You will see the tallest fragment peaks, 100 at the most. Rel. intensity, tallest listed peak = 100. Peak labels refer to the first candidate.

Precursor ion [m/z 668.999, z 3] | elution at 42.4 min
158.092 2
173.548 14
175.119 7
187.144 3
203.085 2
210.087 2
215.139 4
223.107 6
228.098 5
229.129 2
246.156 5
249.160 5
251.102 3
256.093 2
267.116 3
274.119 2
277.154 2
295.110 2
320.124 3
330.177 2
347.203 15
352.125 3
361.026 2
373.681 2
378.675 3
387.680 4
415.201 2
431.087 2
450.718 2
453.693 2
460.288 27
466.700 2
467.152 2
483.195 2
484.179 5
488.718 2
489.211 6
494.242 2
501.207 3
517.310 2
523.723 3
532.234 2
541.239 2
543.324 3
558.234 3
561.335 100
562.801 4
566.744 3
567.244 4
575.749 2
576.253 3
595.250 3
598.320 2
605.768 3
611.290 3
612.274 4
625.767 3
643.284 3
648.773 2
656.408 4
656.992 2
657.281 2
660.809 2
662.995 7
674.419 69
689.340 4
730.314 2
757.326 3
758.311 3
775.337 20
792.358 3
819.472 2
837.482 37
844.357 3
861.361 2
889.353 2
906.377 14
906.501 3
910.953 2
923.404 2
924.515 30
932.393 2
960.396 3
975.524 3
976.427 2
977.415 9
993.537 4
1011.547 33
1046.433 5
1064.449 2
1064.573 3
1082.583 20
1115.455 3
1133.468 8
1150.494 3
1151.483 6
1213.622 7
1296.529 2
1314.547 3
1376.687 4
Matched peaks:
* 175.119 = y1
* 246.156 = y2
* 347.203 = y3
* 460.288 = y4
* 561.335 = y5
* 674.419 = y6
* 837.482 = y7
* 924.515 = y8
* 1011.547 = y9
* 1082.583 = y10
* 1213.622 = y11
* 1376.687 = y12
* 501.207 = b4
* 792.358 = b6
* 923.404 = b7
* 541.239 = b9 2+
* 229.129 = y2-NH3
* 330.177 = y3-NH3
* 543.324 = y5-H2O
* 656.408 = y6-H2O
* 819.472 = y7-H2O
* 906.501 = y8-H2O
* 993.537 = y9-H2O
* 1064.573 = y10-H2O
* 256.093 = b2-NH3
* 483.195 = b4-H2O
* 484.179 = b4-NH3
* 611.290 = b5-H2O
* 612.274 = b5-NH3
* 775.337 = b6-NH3
* 387.680 = b6-H2O 2+
* 906.377 = b7-NH3
* 453.693 = b7-NH3 2+
* 976.427 = b8-H2O
* 977.415 = b8-NH3
* 488.718 = b8-H2O 2+
* 489.211 = b8-NH3 2+
* 1064.449 = b9-NH3
* 532.234 = b9-H2O 2+
* 1150.494 = b10-H2O
* 1151.483 = b10-NH3
* 575.749 = b10-H2O 2+
* 1314.547 = b11-NH3
* 657.281 = b11-H2O 2+
* 158.092 = a1
* 662.995 = precursor-H2O 3+
* 187.144 = LT-CO internal
* 203.085 = MA internal
* 215.139 = LT internal
* 223.107 = SY-CO internal
* 249.160 = YL-CO internal
* 251.102 = SY internal
* 267.116 = YM-CO internal
* 277.154 = YL internal
* 295.110 = YM internal
* 494.242 = KYMA internal
* 576.253 = b10-H2O 2+ M+1
Candidate sequences: {"(+57.02)-QSNNKYMASSYLTLTAR": 0.45}
Observed mass: 2003.975 Da

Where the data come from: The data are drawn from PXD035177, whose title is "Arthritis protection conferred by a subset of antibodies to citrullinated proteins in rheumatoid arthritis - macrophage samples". Taxonomy: Mus musculus. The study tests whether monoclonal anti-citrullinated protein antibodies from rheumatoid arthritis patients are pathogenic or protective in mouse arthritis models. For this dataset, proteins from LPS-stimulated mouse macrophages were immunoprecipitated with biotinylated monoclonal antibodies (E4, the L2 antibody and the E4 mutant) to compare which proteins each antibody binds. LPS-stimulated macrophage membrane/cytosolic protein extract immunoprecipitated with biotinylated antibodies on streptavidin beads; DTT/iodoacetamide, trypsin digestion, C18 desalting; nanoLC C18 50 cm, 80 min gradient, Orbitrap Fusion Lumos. Sample conditions: material: macrophage protein extract; treatment: LPS stimulation overnight; dose: 500 ng/ml LPS; extract: immunoprecipitation with biotinylated monoclonal antibody. The protease used was trypsin. Setup: Orbitrap Fusion Lumos, HCD.